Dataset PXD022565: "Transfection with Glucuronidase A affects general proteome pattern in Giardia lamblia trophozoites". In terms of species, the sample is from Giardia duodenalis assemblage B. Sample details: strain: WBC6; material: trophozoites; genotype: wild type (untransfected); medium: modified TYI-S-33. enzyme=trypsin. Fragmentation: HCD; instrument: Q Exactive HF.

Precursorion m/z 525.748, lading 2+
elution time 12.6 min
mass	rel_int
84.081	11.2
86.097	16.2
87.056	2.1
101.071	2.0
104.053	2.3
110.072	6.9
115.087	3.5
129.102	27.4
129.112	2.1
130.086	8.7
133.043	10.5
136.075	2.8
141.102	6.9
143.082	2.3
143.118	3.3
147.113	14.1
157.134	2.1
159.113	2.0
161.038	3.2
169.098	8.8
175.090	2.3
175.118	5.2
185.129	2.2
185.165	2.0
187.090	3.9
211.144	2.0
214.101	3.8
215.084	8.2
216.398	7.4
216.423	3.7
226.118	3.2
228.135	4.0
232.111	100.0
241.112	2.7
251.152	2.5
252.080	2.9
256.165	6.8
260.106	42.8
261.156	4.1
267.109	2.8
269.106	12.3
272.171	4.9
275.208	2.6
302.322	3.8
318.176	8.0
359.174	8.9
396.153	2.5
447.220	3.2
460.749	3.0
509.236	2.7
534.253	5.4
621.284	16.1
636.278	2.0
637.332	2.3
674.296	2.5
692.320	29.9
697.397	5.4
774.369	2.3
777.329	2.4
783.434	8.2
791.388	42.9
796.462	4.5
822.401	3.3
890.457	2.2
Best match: C(cam)VVASSEGNK (confidence 99%)
Modified residues: carbamidomethylation on C1
Matched intensity: 64%
Backbone bonds with an ion: 9 of 9
Protein: RNase L inhibitor (QR46_1791, A0A132NVX7)
Order not fixed by the main ion series: none
Assignments: 147.113 [y(1)]; 261.156 [y(2)]; 318.176 [y(3)]; 447.220 [y(4)]; 534.253 [y(5)]; 621.284 [y(6)]; 692.320 [y(7)]; 791.388 [y(8)]; 890.457 [y(9)]; 260.106 [b(2)]; 359.174 [b(3)]; 129.102 [y(1)-H2O]; 130.086 [y(1)-NH3]; 774.369 [y(8)-NH3]; 133.043 [a(1)]; 232.111 [a(2)]; 84.081 [imm K-NH3]; 87.056 [imm N]